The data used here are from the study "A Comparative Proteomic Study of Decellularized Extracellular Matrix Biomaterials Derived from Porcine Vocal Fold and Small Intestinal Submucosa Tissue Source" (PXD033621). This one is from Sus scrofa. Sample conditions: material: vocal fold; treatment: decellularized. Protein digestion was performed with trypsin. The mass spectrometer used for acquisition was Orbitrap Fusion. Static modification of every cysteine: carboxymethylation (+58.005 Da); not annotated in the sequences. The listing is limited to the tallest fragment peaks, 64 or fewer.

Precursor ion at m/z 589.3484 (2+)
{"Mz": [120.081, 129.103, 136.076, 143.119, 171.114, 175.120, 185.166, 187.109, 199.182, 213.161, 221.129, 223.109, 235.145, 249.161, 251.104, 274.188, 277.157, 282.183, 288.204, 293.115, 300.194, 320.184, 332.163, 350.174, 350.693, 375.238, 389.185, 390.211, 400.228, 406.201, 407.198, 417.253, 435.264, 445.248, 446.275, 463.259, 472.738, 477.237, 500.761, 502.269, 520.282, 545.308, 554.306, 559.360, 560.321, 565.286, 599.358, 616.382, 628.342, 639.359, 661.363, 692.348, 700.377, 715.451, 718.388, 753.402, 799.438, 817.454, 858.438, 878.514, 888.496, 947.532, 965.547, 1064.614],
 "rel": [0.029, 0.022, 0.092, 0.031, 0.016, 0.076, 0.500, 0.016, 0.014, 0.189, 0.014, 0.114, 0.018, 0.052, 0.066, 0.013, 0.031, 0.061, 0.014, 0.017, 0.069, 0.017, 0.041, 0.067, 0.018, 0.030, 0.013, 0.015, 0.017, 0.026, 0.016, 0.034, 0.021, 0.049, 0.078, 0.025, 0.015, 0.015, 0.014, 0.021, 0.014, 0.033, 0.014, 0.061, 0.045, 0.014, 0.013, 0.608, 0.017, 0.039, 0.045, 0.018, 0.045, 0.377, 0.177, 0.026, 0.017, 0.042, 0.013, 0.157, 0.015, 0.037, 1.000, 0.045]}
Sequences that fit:
1) LVSYVGLATVR [very high, 99%]
Elemental formula: C54H92N14O15 | Mass error: -3.7 ppm | Species: Sus scrofa | Order taken from the database: none
Identified fragments: y9 at 965.547, y6 at 616.382, a2 at 185.166, y7 at 715.451, b2 at 213.161, y8 at 878.514, int SY-CO at 223.109, imm Y at 136.076, y4 at 446.275, y1 at 175.120, b3 at 300.194, int VSY at 350.174, int SY at 251.104, b3-H2O at 282.183, y5 at 559.360, b4-H2O at 445.248, y10 at 1064.614, int VSY-H2O at 332.163, y9-H2O at 947.532, int GL-CO at 143.119, y3 at 375.238, b4 at 463.259, a4 at 435.264, int VS at 187.109, int SYVG at 407.198, int GL at 171.114, y2 at 274.188, y6-NH3 at 599.358